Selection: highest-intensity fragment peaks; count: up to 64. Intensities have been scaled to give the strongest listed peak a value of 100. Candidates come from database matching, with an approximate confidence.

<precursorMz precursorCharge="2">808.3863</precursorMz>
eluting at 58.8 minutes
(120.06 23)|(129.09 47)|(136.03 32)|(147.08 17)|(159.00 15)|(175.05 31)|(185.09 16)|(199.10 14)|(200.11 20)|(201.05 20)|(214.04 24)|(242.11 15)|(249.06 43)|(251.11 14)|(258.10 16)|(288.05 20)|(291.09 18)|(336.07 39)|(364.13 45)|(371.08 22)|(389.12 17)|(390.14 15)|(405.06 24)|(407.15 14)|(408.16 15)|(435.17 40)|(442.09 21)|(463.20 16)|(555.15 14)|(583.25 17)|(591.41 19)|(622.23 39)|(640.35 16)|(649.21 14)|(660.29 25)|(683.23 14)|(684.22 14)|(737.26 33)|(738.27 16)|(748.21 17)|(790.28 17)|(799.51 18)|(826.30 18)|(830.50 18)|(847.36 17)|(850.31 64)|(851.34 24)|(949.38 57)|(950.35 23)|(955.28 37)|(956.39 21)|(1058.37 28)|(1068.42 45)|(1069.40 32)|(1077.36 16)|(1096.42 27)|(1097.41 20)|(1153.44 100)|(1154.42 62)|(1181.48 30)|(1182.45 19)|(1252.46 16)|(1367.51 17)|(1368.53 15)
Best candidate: TM(ox)DVGFVIDSSSSVR - 0.99
Chemical formula: C67H110N18O26S | Monoisotopic mass: 1614.7559 Da | Precursor mass error: +1.3 ppm | Explained intensity: 49% | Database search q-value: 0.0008 | Source protein: VWFA domain-containing protein (A0A913XZF9) | Position in protein: 227-241 | Species: Exaiptasia diaphana | Stretches of unproven order: T1-M2, S10-V14
Ions assigned: 1153.44 = y(11), 850.31 = y(8), 1154.42 = y(11) isotope, 949.38 = y(9), 364.13 = b(3), 249.06 = b(2), 435.17 = a(4), 336.07 = a(3), 622.23 = y(6), 737.26 = y(7), 175.05 = y(1), 1096.42 = y(10), 851.34 = y(8) isotope, 120.06 = imm F, 950.35 = y(9) isotope, 1097.41 = y(10) isotope, 799.51 = prec-H2O 2+, 1367.51 = y(13), 748.21 = b(7)-H2O, 738.27 = y(7) isotope, 463.20 = b(4), 1252.46 = y(12), 1368.53 = y(13) isotope, 649.21 = b(6)-H2O

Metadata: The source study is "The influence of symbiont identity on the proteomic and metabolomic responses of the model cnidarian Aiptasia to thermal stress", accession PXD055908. Sample from Exaiptasia diaphana. Host fraction separated from symbionts by centrifugation, freeze-dried; proteins from metabolite-extraction pellet by filter-aided prep (SDC, reduction, alkylation, trypsin), C18 desalting; nanoLC C18 gradient, Orbitrap Fusion Lumos DDA top-20 HCD, ion-trap MS2. Sample conditions: material: host tissue fraction (symbionts removed). Proteins were subjected to digestion with trypsin. Tandem mass spectra were obtained on Orbitrap Fusion Lumos by means of HCD fragmentation. MS2 resolution: low (0.5 m/z tolerance).